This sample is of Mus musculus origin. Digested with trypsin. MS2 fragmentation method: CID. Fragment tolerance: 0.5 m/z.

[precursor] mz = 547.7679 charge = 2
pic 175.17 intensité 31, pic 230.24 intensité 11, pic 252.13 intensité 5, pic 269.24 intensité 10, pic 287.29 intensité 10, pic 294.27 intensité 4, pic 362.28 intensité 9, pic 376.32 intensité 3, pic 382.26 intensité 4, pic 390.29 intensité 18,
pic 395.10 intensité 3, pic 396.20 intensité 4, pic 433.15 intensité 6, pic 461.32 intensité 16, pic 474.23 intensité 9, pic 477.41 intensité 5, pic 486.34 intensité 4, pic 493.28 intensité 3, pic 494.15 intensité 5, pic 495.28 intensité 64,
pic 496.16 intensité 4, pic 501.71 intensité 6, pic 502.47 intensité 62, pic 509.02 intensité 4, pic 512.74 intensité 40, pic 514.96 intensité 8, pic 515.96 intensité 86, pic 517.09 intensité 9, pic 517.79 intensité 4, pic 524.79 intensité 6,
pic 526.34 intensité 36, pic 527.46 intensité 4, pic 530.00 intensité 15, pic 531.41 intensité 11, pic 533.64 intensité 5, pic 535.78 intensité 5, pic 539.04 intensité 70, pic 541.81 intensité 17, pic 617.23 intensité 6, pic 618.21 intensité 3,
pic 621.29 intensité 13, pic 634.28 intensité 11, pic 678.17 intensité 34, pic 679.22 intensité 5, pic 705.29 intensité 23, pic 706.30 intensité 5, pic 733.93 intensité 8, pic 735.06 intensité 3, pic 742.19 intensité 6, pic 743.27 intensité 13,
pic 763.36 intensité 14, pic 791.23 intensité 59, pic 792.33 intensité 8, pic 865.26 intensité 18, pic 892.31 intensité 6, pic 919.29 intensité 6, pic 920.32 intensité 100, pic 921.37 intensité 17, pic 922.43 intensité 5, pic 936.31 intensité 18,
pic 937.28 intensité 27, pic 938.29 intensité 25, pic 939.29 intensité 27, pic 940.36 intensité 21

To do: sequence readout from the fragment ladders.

The uncharged mass of the precursor at m/z 547.7679 (2+) is 1093.521 Da.

Reading the y ions from the C-terminus, with water plus a proton (19.018) as the start:
y1 175.17: +156.15 = R
y ion 474.23: +299.06 = possibly L/I + W
y ion 634.28: +160.05 = C(+57.02)
y ion 705.29: +71.01 = A
Delta mass, final y ion to intact peptide (MH+): 389.24 = C(+57.02) with the terminal +229.16

From the N-terminus, the b series, with one proton (1.007) as its origin:
b1 390.29: +389.28 = C(+57.02) with the terminal +229.16
b2 461.32: +71.03 = A
b3 621.29: +159.97 = C(+57.02)
b4 678.17: +56.88 = G
b5 791.23: +113.06 = L/I
b6 920.32: +129.09 = E
Beyond the last b ion, up to the whole peptide (MH+, less water): 156.20 = R

Record: peptide (+229.16)-C(+57.02)AC(+57.02)GIER, matched; mass 1093.521 Da, calculated. The ladders do not distinguish L from I.

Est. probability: 0.99
Explained peaks:
y(1): 175.17
a(1): 362.28
b(1): 390.29
a(2): 433.15
b(2): 461.32
y(4): 474.23
prec-H2O++: 539.04
y(5)-NH3: 617.23
y(5)-NH3 iso1: 618.21
b(3): 621.29
y(5): 634.28
b(4): 678.17
b(4) iso1: 679.22
y(6): 705.29
y(6) iso1: 706.30
a(5): 763.36
b(5): 791.23
b(5) iso1: 792.33
b(6): 920.32
b(6) iso1: 921.37